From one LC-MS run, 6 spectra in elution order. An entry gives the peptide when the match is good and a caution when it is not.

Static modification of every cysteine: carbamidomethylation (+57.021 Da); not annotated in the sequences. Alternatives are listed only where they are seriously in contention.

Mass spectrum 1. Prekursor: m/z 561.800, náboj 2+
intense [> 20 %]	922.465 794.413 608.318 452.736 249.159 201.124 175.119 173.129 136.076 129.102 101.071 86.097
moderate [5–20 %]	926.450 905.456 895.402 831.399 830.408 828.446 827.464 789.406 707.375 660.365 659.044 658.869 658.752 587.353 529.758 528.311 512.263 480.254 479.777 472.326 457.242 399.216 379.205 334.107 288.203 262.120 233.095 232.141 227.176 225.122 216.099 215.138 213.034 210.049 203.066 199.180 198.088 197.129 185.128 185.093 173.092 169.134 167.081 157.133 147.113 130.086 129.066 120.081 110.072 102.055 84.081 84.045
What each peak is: 175.12 -> y1 +R; 232.14 -> y2 +G; 379.21 -> y3 +F; 480.25 -> y4 +T; 608.32 -> y5 +Q; 707.38 -> y6 +V; 794.41 -> y7 +S; 922.47 -> y8 +Q; 201.12 -> b2 +TV; 905.46 -> y8-NH3; 452.74 -> y8-H2O++; 173.13 -> a2; 84.05 -> Q-NH3 immonium; 101.07 -> Q immonium; 120.08 -> F immonium
Matches:
  TVQSVQTFGR (prob. 99%)
Chemical formula: C48H79N15O16; Protein: Small ribosomal subunit protein uS9 (rps-16, Q22054); Species: Caenorhabditis elegans; Precursor neutral mass: 1121.585 Da

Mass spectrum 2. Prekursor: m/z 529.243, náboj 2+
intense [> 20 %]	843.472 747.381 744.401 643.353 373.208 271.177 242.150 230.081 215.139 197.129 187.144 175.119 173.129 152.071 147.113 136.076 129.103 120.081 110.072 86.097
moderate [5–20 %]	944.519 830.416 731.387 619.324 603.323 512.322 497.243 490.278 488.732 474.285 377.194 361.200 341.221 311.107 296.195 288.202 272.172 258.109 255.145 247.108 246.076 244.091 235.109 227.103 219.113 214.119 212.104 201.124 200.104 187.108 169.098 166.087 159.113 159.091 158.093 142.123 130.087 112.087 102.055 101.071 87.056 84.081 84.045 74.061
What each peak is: 175.12 -> y1 +R; 377.19 -> y2 +W(+15.99); 490.28 -> y3 +I; 619.32 -> y4 +E; 747.38 -> y5 +Q; 311.11 -> b2 +YM(+15.99); 158.09 -> y1-NH3; 830.42 -> y6-CH4SO; 247.11 -> b2-CH4SO; 497.24 -> precursor-CH4SO++; 84.05 -> E-H2O immonium; 86.10 -> L/I immonium; 101.07 -> Q immonium; 102.06 -> E immonium; 112.09 -> R-NH3 immonium; 136.08 -> Y immonium; 159.09 -> W immonium
Matches:
  YM(+15.99)QEIW(+15.99)R (prob. 70%)
  other (prob. 30%)
Precursor neutral mass: 1056.471 Da

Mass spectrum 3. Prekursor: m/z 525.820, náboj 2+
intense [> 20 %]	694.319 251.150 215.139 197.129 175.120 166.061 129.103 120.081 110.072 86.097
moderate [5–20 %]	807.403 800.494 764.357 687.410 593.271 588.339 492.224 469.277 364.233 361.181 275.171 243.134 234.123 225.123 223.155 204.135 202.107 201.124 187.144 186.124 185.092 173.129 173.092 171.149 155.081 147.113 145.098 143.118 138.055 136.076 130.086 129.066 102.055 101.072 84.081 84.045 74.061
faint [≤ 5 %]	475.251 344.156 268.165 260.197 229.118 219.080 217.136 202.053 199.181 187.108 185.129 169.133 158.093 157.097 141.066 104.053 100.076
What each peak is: 147.11 -> y1 +K; 204.14 -> y2 +G; 275.17 -> y3 +A; 475.25 -> y5 +AE; 588.34 -> y6 +I; 687.41 -> y7 +V; 800.49 -> y8 +L; 469.28 -> y9++ +H; 251.15 -> b2 +IH; 364.23 -> b3 +L; 129.10 -> y1-H2O; 130.09 -> y1-NH3; 186.12 -> y2-H2O; 187.11 -> y2-NH3; 223.16 -> a2; 84.05 -> E-H2O immonium; 84.08 -> K-NH3 immonium; 86.10 -> L/I immonium; 102.06 -> E immonium; 110.07 -> H immonium
Matches:
  IHLVIAEAGK (prob. 99%)
Chemical formula: C48H83N13O13; Protein: Proteasome subunit beta type-1 (pbs-6, P34286); Species: Caenorhabditis elegans; Precursor neutral mass: 1049.625 Da

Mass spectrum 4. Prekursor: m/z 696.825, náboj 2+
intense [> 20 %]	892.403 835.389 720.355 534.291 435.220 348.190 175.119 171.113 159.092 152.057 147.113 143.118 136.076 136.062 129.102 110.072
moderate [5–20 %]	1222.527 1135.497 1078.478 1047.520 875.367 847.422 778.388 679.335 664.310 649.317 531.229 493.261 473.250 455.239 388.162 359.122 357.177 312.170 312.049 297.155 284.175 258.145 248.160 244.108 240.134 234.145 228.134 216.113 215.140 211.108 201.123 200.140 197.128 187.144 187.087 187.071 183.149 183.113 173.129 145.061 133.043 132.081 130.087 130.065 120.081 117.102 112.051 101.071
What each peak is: 147.11 -> y1 +K; 234.15 -> y2 +S; 348.19 -> y3 +N; 435.22 -> y4 +S; 534.29 -> y5 +V; 649.32 -> y6 +D; 720.36 -> y7 +A; 835.39 -> y8 +D; 892.40 -> y9 +G; 1078.48 -> y10 +W; 1135.50 -> y11 +G; 1222.53 -> y12 +S; 171.11 -> b2 +GL; 258.15 -> b3 +S; 129.10 -> y1-H2O; 130.09 -> y1-NH3; 875.37 -> y9-NH3; 531.23 -> y10-NH3++; 240.13 -> b3-H2O; 297.16 -> b4-H2O; 143.12 -> a2; 145.06 -> internal SG; 173.13 -> internal LS-CO; 183.11 -> internal LS-H2O; 187.07 -> internal DA; 201.12 -> internal LS; 216.11 -> internal GW-CO; 244.11 -> internal GW; 359.12 -> internal GDAD; 388.16 -> internal SGWG; 159.09 -> W immonium
Matches:
  GLSGWGDADVSNSK (prob. 99%)
Chemical formula: C58H89N17O23; Protein: ALG-1 (ain-2, H2KY58); Species: Caenorhabditis elegans; Precursor neutral mass: 1391.635 Da

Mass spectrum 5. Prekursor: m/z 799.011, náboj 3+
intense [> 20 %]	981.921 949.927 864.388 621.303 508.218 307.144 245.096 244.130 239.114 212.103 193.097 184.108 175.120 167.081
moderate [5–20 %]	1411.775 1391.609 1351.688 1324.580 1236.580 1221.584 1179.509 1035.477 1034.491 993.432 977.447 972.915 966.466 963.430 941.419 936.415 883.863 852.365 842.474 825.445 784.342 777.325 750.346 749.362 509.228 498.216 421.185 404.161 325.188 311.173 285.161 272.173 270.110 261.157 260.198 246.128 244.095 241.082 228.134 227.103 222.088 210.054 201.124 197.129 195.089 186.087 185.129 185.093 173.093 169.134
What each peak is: 307.14 -> y2 +CK; 421.19 -> y3 +N; 508.22 -> y4 +S; 621.30 -> y5 +L; 750.35 -> y6 +E; 864.39 -> y7 +N; 993.43 -> y8 +E; 1179.51 -> y9 +W; 883.86 -> y14++; 981.92 -> y16++ +PV; 404.16 -> y3-NH3; 949.93 -> y16-CH4SO++; 972.92 -> y16-H2O++; 193.10 -> a2; 311.17 -> internal NPV
Matches:
  GYPNPVSHSEM(+15.99)WENELSNCK picked at isotope +1 (prob. 95%)
Chemical formula: C101H148N28O36S2; Protein: Chromo domain-containing protein (cec-5, Q19973); Species: Caenorhabditis elegans; Precursor neutral mass: 2394.011 Da (M+1 peak)

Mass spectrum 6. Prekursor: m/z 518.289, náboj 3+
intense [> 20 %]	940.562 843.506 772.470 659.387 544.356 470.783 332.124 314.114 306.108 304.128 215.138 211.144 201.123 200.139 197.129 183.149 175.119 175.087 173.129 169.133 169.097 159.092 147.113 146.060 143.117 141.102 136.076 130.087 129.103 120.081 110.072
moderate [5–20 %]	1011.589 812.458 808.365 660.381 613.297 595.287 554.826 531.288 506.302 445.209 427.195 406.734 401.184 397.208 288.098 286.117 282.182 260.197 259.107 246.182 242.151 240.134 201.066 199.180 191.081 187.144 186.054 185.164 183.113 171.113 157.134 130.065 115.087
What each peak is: 147.11 -> y1 +K; 544.36 -> y4 +QIR; 659.39 -> y5 +D; 772.47 -> y6 +L; 843.51 -> y7 +A; 940.56 -> y8 +P; 470.78 -> y8++; 1011.59 -> y9 +A; 506.30 -> y9++; 554.83 -> y10++ +P; 332.12 -> b2 +W(+15.99)E; 445.21 -> b3 +I; 613.30 -> b5 +PA; 129.10 -> y1-H2O; 130.09 -> y1-NH3; 200.14 -> y3-NH3++; 314.11 -> b2-H2O; 427.20 -> b3-H2O; 595.29 -> b5-H2O; 175.09 -> a1; 304.13 -> a2; 240.13 -> internal APA; 282.18 -> internal IPA; 397.21 -> internal PALD; 159.09 -> W immonium
Matches:
  W(+15.99)EIPAPALDQIRK (prob. 75%)
  other (prob. 25%)
Precursor neutral mass: 1551.845 Da

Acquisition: Species in the dataset: Caenorhabditis elegans and Homo sapiens. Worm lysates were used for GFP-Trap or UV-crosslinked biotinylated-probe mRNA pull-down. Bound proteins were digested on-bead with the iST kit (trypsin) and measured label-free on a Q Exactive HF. The digesting enzyme was trypsin. Instrument used: Q Exactive HF. Fragmentation used: HCD.